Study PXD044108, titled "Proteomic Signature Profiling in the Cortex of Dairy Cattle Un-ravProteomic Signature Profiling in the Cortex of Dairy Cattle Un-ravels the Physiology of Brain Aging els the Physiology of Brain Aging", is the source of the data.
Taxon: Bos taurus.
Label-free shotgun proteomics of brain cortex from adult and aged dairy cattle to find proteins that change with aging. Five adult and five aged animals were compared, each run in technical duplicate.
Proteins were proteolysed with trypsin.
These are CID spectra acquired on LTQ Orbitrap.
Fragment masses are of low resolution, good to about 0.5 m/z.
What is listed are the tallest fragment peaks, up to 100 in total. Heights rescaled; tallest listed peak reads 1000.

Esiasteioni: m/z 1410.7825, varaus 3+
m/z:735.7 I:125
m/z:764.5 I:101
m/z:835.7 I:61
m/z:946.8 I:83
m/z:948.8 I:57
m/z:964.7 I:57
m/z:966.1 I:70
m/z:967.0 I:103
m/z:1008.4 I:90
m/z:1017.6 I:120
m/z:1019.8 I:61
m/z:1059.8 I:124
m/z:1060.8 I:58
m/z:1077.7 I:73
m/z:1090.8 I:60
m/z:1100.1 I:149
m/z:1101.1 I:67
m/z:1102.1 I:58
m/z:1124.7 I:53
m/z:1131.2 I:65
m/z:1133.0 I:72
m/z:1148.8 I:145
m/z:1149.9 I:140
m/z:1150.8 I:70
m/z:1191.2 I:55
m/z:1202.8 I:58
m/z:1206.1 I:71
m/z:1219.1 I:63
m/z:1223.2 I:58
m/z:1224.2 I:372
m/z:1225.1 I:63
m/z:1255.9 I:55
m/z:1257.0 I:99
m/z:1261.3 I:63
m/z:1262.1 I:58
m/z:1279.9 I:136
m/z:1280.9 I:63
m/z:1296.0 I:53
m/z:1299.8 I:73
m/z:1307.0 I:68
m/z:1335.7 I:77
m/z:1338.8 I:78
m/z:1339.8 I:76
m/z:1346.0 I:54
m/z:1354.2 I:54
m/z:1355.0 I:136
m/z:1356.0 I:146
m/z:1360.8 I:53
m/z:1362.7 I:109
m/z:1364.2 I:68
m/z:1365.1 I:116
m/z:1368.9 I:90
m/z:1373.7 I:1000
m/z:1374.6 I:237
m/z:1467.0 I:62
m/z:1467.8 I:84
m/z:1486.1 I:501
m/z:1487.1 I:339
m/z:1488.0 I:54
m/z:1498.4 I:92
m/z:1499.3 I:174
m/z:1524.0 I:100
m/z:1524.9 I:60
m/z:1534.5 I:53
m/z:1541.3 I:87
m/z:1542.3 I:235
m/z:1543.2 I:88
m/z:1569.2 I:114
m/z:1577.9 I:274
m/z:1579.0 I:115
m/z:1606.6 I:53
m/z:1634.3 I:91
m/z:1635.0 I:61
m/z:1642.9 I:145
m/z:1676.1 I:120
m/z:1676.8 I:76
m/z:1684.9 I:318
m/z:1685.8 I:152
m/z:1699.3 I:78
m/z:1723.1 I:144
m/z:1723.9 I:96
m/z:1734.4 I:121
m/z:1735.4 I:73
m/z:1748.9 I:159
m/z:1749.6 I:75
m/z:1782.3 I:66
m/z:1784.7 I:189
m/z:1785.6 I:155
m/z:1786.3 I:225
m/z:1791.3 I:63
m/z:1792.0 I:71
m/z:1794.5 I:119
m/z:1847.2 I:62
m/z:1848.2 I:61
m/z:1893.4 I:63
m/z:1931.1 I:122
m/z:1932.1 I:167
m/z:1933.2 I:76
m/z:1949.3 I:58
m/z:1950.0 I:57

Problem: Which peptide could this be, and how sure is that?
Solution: {"LLSHSLLVTLASHLPSDFTPAVHASLDKFLANVSTVLTSK": 0.99}

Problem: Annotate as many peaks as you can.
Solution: 1373.7 y26++ | 1486.1 b14 | 1487.1 b14 isotope | 1684.9 y32++ | 1542.3 y29++ | 1932.1 b18 | 1748.9 b33++ | 1148.8 b11 | 1723.1 y16 | 1279.9 y12 | 1355.0 b26++ | 735.7 y7 | 1059.8 b10-H2O | 1931.1 y18 | 1734.4 y33++ | 967.0 b18++ | 764.5 b7 | 1723.9 y16 isotope | 1498.4 y28++ | 1634.3 y31++ | 946.8 b9-H2O | 1933.2 b18 isotope | 1077.7 b10 | 1792.0 b34++ | 1280.9 y12 isotope | 1847.2 y35++ | 1019.8 y10 | 1060.8 b10-H2O isotope | 948.8 y9 | 964.7 b9 | 1606.6 b30++